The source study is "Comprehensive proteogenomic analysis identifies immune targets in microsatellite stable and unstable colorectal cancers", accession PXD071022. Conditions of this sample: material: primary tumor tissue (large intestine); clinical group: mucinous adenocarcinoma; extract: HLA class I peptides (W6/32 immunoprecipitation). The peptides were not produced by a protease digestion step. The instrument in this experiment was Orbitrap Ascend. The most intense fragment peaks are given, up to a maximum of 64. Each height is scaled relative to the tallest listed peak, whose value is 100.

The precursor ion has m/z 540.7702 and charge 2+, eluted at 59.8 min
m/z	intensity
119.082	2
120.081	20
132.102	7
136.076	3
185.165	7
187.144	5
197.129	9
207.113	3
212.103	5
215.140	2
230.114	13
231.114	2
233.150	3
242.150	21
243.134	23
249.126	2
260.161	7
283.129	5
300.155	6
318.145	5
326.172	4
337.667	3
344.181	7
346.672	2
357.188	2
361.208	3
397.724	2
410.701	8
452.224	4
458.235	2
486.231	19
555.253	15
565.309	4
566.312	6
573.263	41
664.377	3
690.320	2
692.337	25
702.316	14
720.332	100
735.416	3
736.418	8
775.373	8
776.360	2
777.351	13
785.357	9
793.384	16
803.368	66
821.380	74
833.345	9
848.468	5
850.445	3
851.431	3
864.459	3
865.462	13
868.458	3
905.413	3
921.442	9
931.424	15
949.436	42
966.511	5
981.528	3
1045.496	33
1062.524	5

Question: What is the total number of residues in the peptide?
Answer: 9 residues long.

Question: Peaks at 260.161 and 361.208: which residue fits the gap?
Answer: gap=101.047; residue=threonine (T); residue mass=101.048

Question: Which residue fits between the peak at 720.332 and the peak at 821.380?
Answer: Difference 101.048, in line with threonine (T) (residue mass 101.048).

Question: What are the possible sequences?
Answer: REAESFTQL
Confidence in the match: confident

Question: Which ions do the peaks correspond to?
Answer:
imm F 120.081
y_1 132.102
int. TQ-H2O 212.103
int. TQ 230.114
y_2-H2O 242.150
y_2-NH3 243.134
y_2 260.161
y_3-NH3 344.181
b_3 357.188
y_3 361.208
a_4 458.235
b_4 486.231
b_5-H2O 555.253
b_5 573.263
a_6 692.337
b_6-H2O 702.316
b_6 720.332
a_7 793.384
b_7-H2O 803.368
b_7 821.380
a_8 921.442
b_8-H2O 931.424
b_8 949.436
Apparently also in the isolation window: LTEAVLNRY, charge 2, m/z 539.80; its peaks: b_2 215.140, y_3 452.224, y_4 565.309, y_5 664.377, y_6 735.416, y_7 864.459